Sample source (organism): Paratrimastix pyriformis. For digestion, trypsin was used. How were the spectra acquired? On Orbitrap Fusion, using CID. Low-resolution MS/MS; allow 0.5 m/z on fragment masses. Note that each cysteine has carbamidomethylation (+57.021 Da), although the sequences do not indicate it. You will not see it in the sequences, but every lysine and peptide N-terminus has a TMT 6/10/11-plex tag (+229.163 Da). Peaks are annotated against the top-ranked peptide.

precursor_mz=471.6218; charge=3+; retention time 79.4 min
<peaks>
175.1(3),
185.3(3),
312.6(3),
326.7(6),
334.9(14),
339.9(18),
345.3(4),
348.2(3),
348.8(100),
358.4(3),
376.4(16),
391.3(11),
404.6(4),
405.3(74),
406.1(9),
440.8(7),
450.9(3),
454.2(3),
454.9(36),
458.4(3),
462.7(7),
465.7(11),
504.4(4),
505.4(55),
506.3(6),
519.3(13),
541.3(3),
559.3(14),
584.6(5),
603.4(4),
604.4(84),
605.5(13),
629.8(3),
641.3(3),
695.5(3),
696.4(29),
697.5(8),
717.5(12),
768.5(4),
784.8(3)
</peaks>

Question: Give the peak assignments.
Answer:
339.9 → b4-H2O^2+
345.3 → b1
348.8 → b4^2+
376.4 → y1
405.3 → b5^2+
454.9 → b6^2+
458.4 → b2
465.7 → parent-H2O^3+
505.4 → y2
506.3 → y2 M+1
519.3 → b7^2+
541.3 → b3-H2O
559.3 → b3
604.4 → y3
605.5 → y3 M+1
696.4 → b4
697.5 → b4 M+1
717.5 → y4

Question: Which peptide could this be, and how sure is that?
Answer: DITHIVEK
Chance of being right: 99%

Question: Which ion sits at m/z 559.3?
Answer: Peak at m/z 559.3, assigned b3: the first 3 residues (DIT), charge 1+.

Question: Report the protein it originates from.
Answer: P protein (PAPYR_6543, A0ABQ8UK75), residues 511 to 518.